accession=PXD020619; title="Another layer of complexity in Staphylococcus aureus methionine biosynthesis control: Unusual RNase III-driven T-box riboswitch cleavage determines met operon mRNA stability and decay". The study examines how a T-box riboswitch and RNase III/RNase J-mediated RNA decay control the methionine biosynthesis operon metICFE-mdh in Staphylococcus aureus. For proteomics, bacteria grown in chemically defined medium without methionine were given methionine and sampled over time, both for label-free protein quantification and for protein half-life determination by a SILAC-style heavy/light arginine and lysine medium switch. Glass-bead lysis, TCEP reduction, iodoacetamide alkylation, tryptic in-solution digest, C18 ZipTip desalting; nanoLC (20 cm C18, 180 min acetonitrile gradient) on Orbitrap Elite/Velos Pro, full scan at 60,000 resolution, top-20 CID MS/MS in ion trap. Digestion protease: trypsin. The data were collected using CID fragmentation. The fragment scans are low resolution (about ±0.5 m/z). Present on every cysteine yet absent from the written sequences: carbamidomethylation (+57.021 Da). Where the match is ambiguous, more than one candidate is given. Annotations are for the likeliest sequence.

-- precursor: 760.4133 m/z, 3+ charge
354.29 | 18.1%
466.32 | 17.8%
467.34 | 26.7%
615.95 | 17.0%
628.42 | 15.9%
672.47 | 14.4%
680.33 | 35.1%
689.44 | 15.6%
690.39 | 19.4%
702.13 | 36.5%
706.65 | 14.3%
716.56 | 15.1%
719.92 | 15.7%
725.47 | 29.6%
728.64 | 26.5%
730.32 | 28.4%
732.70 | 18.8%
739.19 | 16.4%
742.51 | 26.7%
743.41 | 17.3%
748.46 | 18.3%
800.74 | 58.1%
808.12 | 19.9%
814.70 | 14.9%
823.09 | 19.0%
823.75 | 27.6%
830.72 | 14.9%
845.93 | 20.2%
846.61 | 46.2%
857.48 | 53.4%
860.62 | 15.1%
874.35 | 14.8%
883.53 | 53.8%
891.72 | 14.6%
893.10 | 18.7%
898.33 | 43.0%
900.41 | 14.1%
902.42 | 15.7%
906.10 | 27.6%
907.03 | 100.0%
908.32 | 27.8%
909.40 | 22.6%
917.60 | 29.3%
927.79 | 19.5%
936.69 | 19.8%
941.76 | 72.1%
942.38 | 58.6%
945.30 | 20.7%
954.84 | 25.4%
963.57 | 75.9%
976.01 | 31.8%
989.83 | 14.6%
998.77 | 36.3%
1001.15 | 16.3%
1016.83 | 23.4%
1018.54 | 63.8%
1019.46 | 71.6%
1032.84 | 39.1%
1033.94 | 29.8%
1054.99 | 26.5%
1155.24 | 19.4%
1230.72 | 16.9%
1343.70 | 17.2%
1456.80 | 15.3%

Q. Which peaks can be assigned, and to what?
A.
mz,ion
354.29,y3
466.32,b5-H2O
467.34,y4
615.95,b12^2+
672.47,b13^2+
689.44,y12^2+
719.92,b14-H2O^2+
857.48,b16^2+
898.33,y16^2+ or b17-H2O^2+
902.42,b9
907.03,b17^2+
936.69,y8
963.57,b18^2+
998.77,y18^2+
1054.99,y19^2+
1230.72,b12
1343.70,b13
1456.80,b14

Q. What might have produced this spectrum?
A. AVLSLSDSEQEALIEQVIAQK(+8)
Match confidence: secure, 99%
Also possible: -

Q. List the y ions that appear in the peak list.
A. y3, y4, y8, y12, y18 and y19.

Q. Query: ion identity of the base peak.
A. The peak at m/z 907.03 is b17^2+: the first 17 residues (AVLSLSDSEQEALIEQV), charge 2+.